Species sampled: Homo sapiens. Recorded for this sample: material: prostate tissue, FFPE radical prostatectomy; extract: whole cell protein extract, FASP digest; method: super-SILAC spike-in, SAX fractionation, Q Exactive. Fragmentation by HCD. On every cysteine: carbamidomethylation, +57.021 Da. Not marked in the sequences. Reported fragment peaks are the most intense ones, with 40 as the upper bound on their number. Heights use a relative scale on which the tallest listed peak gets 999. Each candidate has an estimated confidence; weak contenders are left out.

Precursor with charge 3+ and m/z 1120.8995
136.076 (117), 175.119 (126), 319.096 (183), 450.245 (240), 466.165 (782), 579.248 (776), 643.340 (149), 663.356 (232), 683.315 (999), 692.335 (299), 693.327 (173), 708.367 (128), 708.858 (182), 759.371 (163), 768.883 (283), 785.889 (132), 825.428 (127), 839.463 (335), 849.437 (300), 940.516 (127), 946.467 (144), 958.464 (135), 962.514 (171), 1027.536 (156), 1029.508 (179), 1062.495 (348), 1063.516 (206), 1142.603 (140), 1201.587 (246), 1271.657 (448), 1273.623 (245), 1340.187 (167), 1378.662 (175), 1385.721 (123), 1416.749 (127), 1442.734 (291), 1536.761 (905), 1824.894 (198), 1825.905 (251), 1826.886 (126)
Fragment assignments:
immonium Y 136.076
y1+ 175.119
y3+ 450.245
y5+ 663.356
b5+ 683.315
y12++ 768.883
y13++ 825.428
y6+ 849.437
y7+ 962.514
b10+ 1062.495
y12+ 1536.761
b20+ 1824.894
b20+ isotope 1825.905
ID: [Acetyl]-AYSYRPGPGAGPGPAAGAALPDQSFLWNVFQR (90%)
Formula: C155H222N42O43
Error: +8.6 ppm
Stretches of unproven order: A1-R5, P6-A10, G11-A19, P21-F25, N28-V29, F30-Q31